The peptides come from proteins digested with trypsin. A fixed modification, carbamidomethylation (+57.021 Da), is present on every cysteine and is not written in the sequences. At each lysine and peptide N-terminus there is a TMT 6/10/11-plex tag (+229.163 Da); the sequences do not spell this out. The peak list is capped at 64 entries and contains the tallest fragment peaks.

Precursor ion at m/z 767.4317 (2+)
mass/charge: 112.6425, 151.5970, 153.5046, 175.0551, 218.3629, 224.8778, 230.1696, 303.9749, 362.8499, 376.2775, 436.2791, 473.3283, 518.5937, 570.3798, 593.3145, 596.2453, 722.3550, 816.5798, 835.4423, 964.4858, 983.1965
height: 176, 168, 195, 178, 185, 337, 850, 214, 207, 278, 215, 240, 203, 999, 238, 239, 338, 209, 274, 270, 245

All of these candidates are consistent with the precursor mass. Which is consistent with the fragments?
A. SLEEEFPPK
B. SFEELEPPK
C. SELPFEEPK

(B)
Tally of matched b and y ions: 4 for A, 7 for B and 2 for C.

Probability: 0.99
Peak annotations: y3 570.3798; cleaved tag 230.1696; b4 722.3550; y1 376.2775; b5 835.4423; b6 964.4858; y2 473.3283; b3 593.3145; a2 436.2791